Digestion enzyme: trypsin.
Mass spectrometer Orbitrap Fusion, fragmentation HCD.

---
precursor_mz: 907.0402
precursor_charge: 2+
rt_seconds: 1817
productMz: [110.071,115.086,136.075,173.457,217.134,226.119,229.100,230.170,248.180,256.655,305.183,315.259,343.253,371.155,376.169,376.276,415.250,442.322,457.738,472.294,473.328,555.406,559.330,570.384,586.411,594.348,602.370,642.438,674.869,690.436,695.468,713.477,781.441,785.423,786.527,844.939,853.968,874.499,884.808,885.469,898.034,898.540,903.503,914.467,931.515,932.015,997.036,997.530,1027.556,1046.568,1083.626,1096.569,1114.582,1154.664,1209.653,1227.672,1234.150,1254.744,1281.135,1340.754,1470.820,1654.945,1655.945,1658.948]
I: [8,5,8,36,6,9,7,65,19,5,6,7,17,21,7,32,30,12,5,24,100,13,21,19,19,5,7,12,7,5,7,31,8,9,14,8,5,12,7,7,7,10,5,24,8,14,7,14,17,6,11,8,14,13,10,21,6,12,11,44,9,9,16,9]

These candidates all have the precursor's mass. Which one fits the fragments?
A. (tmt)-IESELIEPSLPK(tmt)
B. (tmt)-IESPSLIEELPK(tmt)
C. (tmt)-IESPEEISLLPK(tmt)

C. Matches (b and y ions) = 10 for A, 10 for B and 15 for C.

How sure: confident, 99%
Labelled peaks:
ion	m/z
intact tag	230.170
a_1	315.259
b_1	343.253
y_1	376.276
b_2	472.294
y_2	473.328
b_3	559.330
y_3	586.411
b_5	785.423
y_5	786.527
parent-H2O²⁺	898.034
parent-H2O²⁺ 13C	898.540
b_6	914.467
b_7	1027.556
b_8-H2O	1096.569
b_8	1114.582
b_9-H2O	1209.653
b_9	1227.672
y_9	1254.744
b_10	1340.754
y_11	1470.820
Another precursor seems to contribute: (tmt)-VIISAPSADAPMFVMGVNHEK(tmt)YDNSLK(tmt) (4+, m/z 905.99): b_2 442.322, b_3 555.406, b_4 642.438, y_4 690.436, b_5 713.477, b_9 1083.626, b_10 1154.664